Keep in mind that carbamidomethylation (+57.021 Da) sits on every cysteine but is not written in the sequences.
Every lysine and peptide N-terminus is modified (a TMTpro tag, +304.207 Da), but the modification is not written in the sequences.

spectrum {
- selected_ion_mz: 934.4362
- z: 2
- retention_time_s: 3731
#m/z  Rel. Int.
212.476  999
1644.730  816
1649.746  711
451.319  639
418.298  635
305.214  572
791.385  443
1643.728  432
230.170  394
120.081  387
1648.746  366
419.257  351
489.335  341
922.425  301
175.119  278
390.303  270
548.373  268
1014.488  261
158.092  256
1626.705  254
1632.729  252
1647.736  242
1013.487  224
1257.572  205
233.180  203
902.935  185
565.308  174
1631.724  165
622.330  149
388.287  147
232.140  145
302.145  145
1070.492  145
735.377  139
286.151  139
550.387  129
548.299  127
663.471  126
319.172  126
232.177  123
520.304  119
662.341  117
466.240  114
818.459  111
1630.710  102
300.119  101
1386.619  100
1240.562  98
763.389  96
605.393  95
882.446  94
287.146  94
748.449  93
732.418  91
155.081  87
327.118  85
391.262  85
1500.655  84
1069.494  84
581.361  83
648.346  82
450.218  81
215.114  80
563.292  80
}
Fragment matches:
120.08: imm. F
158.09: y1-NH3
175.12: y1
215.11: y2-NH3
232.14: y2
302.15: y3-NH3
305.21: cleaved tag
319.17: y3
391.26: a1
419.26: b1
466.24: y4
520.30: a2
548.30: b2
565.31: y5
648.35: y6-CH4SO
662.34: b3
735.38: y7-CH4SO
763.39: a4
791.39: b4
882.45: y8-CH4SO
922.43: b5
1013.49: y9-CH4SO
1014.49: y9-CH4SO isotope
1069.49: b6
Candidates, best first:
1. NENEMFSM[Oxidation]VFSGR (99%)
Elemental formula: C73[13C]7H123N19[15N]2O26S2; Protein: V-type proton ATPase 116 kDa subunit a 1 (Atp6v0a1, P25286); Position in protein: 435-447; Protein's organism: Rattus norvegicus; Order taken from the database: S7-M8

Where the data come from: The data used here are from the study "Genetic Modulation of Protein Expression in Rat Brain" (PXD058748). Source organism: Rattus norvegicus. Cleaved with trypsin. Spectra were recorded on Orbitrap Fusion using HCD fragmentation.